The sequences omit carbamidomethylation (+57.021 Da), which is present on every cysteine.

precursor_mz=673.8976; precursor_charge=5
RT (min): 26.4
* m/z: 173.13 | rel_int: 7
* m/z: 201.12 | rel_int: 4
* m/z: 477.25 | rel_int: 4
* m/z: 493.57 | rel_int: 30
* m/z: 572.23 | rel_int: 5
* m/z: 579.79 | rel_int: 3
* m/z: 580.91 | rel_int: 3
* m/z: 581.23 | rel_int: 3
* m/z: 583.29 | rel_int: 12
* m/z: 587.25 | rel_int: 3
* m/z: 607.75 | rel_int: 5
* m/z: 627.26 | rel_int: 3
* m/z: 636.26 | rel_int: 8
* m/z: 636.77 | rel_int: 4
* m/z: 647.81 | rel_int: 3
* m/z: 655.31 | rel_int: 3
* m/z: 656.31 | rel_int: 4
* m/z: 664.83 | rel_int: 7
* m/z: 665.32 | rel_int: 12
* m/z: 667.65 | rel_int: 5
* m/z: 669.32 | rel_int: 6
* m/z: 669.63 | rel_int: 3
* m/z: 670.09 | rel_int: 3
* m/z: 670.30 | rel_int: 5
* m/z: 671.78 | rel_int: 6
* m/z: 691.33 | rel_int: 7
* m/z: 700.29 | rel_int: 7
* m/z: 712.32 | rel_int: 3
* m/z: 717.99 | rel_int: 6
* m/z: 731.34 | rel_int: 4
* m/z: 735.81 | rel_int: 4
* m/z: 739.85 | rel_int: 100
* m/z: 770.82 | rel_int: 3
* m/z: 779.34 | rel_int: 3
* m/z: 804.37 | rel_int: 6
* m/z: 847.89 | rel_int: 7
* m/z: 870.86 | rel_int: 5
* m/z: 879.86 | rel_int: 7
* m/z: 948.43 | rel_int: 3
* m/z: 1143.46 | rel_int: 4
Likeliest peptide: SLDLDHSMDEAGAGASNSEPSEPDSPTREHAR
How sure: 90%
Formula: C134H209N43O57S
Intensity explained: 78%
Bond coverage: 14 of 31
Precursor neutral mass: 3364.452 Da
Interpreted peaks:
* m/z: 173.13 | rel_int: 7 | ion: a2
* m/z: 201.12 | rel_int: 4 | ion: b2
* m/z: 477.25 | rel_int: 4 | ion: y8 2+
* m/z: 493.57 | rel_int: 30 | ion: y13 3+
* m/z: 572.23 | rel_int: 5 | ion: b10 2+
* m/z: 579.79 | rel_int: 3 | ion: ?
* m/z: 580.91 | rel_int: 3 | ion: ?
* m/z: 581.23 | rel_int: 3 | ion: ?
* m/z: 583.29 | rel_int: 12 | ion: y10 2+
* m/z: 587.25 | rel_int: 3 | ion: ?
* m/z: 607.75 | rel_int: 5 | ion: b11 2+
* m/z: 627.26 | rel_int: 3 | ion: b12-H2O 2+
* m/z: 636.26 | rel_int: 8 | ion: b12 2+
* m/z: 636.77 | rel_int: 4 | ion: ?
* m/z: 647.81 | rel_int: 3 | ion: y11 2+
* m/z: 655.31 | rel_int: 3 | ion: ?
* m/z: 656.31 | rel_int: 4 | ion: ?
* m/z: 664.83 | rel_int: 7 | ion: ?
* m/z: 665.32 | rel_int: 12 | ion: ?
* m/z: 667.65 | rel_int: 5 | ion: ?
* m/z: 669.32 | rel_int: 6 | ion: ?
* m/z: 669.63 | rel_int: 3 | ion: ?
* m/z: 670.09 | rel_int: 3 | ion: ?
* m/z: 670.30 | rel_int: 5 | ion: ?
* m/z: 671.78 | rel_int: 6 | ion: b13 2+
* m/z: 691.33 | rel_int: 7 | ion: y12 2+
* m/z: 700.29 | rel_int: 7 | ion: b14 2+
* m/z: 712.32 | rel_int: 3 | ion: ?
* m/z: 717.99 | rel_int: 6 | ion: y21 3+
* m/z: 731.34 | rel_int: 4 | ion: y13-NH3 2+
* m/z: 735.81 | rel_int: 4 | ion: b15 2+
* m/z: 739.85 | rel_int: 100 | ion: y13 2+
* m/z: 770.82 | rel_int: 3 | ion: ?
* m/z: 779.34 | rel_int: 3 | ion: ?
* m/z: 804.37 | rel_int: 6 | ion: y14 2+
* m/z: 847.89 | rel_int: 7 | ion: y15 2+
* m/z: 870.86 | rel_int: 5 | ion: b18-H2O 2+
* m/z: 879.86 | rel_int: 7 | ion: b18 2+
* m/z: 948.43 | rel_int: 3 | ion: y17 2+
* m/z: 1143.46 | rel_int: 4 | ion: b10

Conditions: Conditions of this sample: run type: standard. Fragmentation | HCD. No biological sample was used; the peptides were synthesised.